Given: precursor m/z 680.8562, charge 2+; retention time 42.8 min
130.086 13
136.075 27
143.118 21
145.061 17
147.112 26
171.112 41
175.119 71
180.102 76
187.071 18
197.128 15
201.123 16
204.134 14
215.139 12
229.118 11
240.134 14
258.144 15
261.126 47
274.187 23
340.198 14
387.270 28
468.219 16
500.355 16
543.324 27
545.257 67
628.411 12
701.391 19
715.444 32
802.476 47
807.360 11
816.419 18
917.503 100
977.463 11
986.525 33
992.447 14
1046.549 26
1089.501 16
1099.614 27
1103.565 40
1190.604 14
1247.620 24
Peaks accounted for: 917.503 -> y8; 175.119 -> y1; 802.476 -> y7; 171.112 -> b2; 1103.565 -> y10; 715.444 -> y6; 387.270 -> y3; 1046.549 -> y9; 1247.620 -> y12; 274.187 -> y2; 143.118 -> a2; 187.071 -> internal-GE; 145.061 -> internal-GS; 500.355 -> y4; 258.144 -> b3; 240.134 -> b3-H2O; 1190.604 -> y11; 628.411 -> y5
Rank 1: LGSGEDSSQIIVR
Chance of being right: 99%
Modifications: none
Calculated mass: 1359.6994 Da
Explained intensity: 51%
Cleavages seen: 12 of 12
Neutral mass: 1359.698 Da

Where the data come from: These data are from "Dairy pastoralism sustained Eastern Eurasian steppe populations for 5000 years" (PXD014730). Experimental condition: organism: Homo sapiens (ancient); material: dental calculus; extract: demineralized, SP3 protein extraction. Digestion of the proteins employed trypsin. The instrument in this experiment was Q Exactive.